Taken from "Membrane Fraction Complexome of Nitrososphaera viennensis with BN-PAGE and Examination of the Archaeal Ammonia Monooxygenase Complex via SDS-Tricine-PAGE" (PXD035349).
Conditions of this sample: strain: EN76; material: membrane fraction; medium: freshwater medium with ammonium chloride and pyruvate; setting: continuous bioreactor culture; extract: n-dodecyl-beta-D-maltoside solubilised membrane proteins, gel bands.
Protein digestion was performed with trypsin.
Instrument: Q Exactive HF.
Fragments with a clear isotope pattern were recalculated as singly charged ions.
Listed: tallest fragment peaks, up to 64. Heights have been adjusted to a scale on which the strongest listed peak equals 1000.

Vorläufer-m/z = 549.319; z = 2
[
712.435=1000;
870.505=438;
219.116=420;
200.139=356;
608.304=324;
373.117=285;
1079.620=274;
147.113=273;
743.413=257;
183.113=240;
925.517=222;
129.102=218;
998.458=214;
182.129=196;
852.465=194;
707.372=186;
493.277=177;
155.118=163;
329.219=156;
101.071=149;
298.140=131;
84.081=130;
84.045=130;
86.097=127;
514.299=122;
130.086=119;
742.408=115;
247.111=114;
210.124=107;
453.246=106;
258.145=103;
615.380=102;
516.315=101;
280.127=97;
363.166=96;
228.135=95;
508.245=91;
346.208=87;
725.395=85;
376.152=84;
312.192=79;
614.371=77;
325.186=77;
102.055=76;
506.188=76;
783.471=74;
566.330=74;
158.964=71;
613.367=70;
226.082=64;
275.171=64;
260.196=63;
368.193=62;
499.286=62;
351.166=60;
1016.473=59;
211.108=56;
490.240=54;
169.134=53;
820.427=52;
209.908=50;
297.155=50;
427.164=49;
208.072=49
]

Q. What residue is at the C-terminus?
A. K, lysine.

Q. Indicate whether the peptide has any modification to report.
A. No modifications to list.

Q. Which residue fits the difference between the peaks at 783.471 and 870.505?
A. The residue mass of serine (S) is 87.032, which matches the gap of 87.034.

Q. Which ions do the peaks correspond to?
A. immonium Q-NH3 (84.045) | immonium K-NH3 (84.081) | immonium L/I (86.097) | a1 (101.071) | y1-H2O (129.102) | y1-NH3 (130.086) | y1 (147.113) | a2 (200.139) | b2-H2O (210.124) | b2-NH3 (211.108) | b2 (228.135) | internal VSA (258.145) | y2 (260.196) | b3-H2O (297.155) | b3-NH3 (298.140) | internal PVQ (325.186) | b4-H2O (368.193) | internal PVQQ (453.246) | y4-NH3 (499.286) | y4 (516.315) | internal PVQQL (566.330) | y5 (615.380) | y6 (712.435) | y7 (783.471) | b8-H2O (820.427) | y8 (870.505)

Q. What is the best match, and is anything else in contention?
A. QVSAPVQQLK (99%)